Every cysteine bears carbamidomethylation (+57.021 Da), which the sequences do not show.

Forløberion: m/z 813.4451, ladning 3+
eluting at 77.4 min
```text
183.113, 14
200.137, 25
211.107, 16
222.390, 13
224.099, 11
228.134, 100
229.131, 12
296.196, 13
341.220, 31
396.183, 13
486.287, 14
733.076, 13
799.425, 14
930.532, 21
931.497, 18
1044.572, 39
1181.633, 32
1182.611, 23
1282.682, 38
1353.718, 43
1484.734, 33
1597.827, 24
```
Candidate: INLQGTTILMATHNSQIVNTLR
Confidence: probable, 90%
Also possible: none
Modified residues: none
Elemental formula: C104H180N32O33S
Theoretical neutral mass: 2437.3111 Da
Error: +1.0 ppm
Protein match: Cell division ATP-binding protein FtsE (ftsE, Q8DQH4)
Residues: 185-206
Protein's organism: Streptococcus pneumoniae
Residues whose order the peaks leave open: I1-N2, Q4-I8, L9-M10, S15-R22
Labelled peaks: b2 228.134 | y12 1353.718 | y9 1044.572 | y11 1282.682 | y10 1181.633 | b3 341.220 | a2 200.137 | y8 930.532 | b2-NH3 211.107 | y14++ 799.425

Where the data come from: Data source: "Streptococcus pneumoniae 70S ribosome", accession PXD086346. The sample under study is from Streptococcus pneumoniae TIGR4. The sample: strain: TIGR4; material: purified 70S ribosome; extract: in-gel trypsin digest, three gel slices. The peptides result from digestion with trypsin. These spectra were measured on Q Exactive HF.